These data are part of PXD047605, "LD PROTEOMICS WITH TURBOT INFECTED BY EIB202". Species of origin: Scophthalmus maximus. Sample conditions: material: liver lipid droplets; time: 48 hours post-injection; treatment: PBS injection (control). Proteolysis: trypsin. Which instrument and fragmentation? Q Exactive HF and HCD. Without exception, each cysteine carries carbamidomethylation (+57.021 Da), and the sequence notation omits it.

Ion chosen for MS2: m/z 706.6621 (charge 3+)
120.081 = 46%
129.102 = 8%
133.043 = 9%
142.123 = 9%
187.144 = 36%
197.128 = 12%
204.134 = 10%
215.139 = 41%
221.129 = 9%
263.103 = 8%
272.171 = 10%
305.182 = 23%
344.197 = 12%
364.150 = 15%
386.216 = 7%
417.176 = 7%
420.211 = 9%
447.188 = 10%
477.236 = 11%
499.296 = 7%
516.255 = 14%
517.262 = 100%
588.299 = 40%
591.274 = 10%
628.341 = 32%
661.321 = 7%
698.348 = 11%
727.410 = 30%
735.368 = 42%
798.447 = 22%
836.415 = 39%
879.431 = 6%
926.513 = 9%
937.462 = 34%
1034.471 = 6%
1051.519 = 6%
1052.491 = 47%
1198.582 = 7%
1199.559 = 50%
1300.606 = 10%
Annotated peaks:
ion	m/z
y2	272.17
y3	386.22
y4	499.30
y5	628.34
y6	727.41
y7	798.45
y8	926.51
b3	417.18
b4	516.26
imm(C(cam))	133.04
Candidate peptides:
1. WTEVIQDCCQAVELNPR (very strong, 99%)
Modified residues: only the fixed ones; Molecular formula: C89H140N26O30S2; Calculated mass: 2116.9670 Da; Precursor error: -1.2 ppm; Bonds covered: 9 of 16; Observed mass: 2116.964 Da